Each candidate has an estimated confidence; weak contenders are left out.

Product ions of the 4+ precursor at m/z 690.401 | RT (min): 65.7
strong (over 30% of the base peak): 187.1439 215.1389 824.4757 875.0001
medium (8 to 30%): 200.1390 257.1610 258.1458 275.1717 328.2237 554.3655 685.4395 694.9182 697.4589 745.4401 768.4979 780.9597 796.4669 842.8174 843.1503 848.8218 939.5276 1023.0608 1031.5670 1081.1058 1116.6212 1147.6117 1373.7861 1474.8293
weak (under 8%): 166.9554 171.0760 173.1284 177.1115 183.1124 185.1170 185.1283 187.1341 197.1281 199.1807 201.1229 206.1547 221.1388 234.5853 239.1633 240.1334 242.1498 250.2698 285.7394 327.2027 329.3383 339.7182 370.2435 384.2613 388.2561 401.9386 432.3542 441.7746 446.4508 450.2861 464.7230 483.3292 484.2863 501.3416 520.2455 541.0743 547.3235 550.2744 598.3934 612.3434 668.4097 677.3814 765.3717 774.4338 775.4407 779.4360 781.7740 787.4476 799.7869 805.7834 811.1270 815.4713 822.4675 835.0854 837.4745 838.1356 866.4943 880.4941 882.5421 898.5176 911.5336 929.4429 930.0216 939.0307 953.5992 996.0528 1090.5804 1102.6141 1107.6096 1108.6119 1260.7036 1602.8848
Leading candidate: TLLAKAVANQTSATFLRVVGSELIQK (99%)
Elemental formula: C123H212N34O37 | Theoretical neutral mass: 2757.5753 Da | Matched intensity: 66% | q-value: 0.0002 | Protein: 26S proteasome regulatory subunit 4 (Rpt2, P48601) | Taxon: Drosophila melanogaster | Order taken from the database: T1-L2, F15-V19, G20-E22, Q25-K26
Assignments: 187.1439 is a2; 824.4757 is y15++; 215.1389 is b2; 875.0001 is y16++; 780.9597 is y14++; 848.8218 is y24+++; 745.4401 is y13++; 258.1458 is y2-NH3; 275.1717 is y2; 1023.0608 is y19-NH3++; 768.4979 is b8; 1031.5670 is y19++; 257.1610 is y2-H2O; 1081.1058 is y20++; 328.2237 is b3; 939.5276 is y17++ M+1; 1116.6212 is y21++; 694.9182 is y12++; 200.1390 is int(AK); 697.4589 is b7; 866.4943 is y16-NH3++; 811.1270 is y23+++; 815.4713 is y15-H2O++; 787.4476 is y22+++; 388.2561 is y3; 996.0528 is y18++; 774.4338 is y7; 384.2613 is int(LAKA); 598.3934 is b6; 939.0307 is y17++; 930.0216 is y17-H2O++; 483.3292 is y4-H2O; 185.1283 is int(LA); 1107.6096 is y21-H2O++; 501.3416 is y4; 882.5421 is b9; 370.2435 is y3-H2O; 242.1498 is int(IQ); 441.7746 is b9++; 547.3235 is b11-H2O++; 197.1281 is b2-H2O

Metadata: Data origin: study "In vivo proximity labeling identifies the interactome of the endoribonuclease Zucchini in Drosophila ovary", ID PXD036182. Derived from Drosophila melanogaster. Proteins were cut into peptides with trypsin. Instrument and fragmentation method: Orbitrap Eclipse, HCD.